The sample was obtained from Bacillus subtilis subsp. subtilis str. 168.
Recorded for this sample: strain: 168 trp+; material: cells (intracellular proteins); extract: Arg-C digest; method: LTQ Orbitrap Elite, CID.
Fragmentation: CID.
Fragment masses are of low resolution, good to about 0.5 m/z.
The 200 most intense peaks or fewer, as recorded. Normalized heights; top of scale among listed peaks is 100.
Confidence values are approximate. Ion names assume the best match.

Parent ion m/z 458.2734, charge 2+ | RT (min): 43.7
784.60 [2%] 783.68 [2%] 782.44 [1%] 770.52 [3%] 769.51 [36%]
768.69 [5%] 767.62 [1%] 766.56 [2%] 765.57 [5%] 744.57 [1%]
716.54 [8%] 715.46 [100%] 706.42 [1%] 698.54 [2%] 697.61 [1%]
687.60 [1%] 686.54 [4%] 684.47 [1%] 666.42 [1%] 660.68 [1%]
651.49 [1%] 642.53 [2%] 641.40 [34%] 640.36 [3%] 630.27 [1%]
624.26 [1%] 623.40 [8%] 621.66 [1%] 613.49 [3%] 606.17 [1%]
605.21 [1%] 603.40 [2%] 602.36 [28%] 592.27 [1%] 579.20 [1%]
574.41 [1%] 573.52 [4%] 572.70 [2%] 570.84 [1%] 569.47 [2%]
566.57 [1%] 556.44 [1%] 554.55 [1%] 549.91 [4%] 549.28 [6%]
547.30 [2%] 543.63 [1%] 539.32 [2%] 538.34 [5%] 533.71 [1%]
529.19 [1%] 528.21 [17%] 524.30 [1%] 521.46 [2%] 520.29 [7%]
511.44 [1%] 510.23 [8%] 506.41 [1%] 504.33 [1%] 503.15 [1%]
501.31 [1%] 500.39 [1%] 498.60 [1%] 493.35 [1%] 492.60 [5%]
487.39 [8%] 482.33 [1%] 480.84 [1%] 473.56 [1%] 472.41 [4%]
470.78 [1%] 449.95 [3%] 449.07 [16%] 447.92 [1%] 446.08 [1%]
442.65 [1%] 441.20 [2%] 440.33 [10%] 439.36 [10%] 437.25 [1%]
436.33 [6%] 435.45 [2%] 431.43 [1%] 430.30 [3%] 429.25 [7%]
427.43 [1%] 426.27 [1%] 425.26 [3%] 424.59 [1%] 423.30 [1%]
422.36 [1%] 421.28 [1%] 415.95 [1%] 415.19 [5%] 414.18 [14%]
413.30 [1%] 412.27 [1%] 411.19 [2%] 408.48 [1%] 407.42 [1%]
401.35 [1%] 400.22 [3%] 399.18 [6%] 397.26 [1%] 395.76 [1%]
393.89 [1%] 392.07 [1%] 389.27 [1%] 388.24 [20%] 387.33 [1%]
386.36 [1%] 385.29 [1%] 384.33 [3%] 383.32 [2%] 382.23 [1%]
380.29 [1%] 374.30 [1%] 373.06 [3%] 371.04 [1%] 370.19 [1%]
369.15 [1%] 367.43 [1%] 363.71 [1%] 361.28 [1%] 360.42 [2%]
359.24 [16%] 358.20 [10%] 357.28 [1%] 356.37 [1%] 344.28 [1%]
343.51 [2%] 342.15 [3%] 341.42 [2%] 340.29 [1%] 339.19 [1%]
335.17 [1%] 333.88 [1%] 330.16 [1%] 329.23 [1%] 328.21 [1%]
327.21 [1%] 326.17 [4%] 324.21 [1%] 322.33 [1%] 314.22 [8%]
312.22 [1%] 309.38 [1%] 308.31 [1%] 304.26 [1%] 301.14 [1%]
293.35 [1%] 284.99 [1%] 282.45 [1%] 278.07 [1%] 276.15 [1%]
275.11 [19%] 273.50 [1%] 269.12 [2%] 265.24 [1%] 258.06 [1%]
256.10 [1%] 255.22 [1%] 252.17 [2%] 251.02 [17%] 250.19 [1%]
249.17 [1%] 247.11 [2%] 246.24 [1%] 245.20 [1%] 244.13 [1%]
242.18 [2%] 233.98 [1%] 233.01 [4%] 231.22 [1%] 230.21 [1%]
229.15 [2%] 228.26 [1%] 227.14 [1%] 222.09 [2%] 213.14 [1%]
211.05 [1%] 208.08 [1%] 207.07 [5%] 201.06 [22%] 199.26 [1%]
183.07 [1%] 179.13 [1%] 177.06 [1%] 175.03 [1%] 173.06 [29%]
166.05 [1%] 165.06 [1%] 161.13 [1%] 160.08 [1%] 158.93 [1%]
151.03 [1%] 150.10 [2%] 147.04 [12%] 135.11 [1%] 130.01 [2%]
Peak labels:
y1+ 147.04
y2+ 275.11
y3+ 388.24
y4+ 487.39
y5+ 602.36
y6+ 715.46
y6++ 358.20
b2+ 201.06
b3+ 314.22
b4+ 429.25
b5+ 528.21
b6+ 641.40
b7+ 769.51
b5-H2O+ 510.23
b6-H2O+ 623.40
a2+ 173.06
y3+ 13C 389.27
b5+ 13C 529.19
y5+ 13C 603.40
b6-H2O+ 13C 624.26
b6+ 13C 642.53
y6+ 13C 716.54
b7+ 13C 770.52
Peptide call: SILDVIKQ 0.90
Chemical formula: C41H74N10O13 | From protein: Quinolinate synthase (nadA, Q9KWZ1) | Position in protein: 2-9 | Taxon: Bacillus subtilis | Observed mass: 914.532 Da | Order taken from the database: S1-I2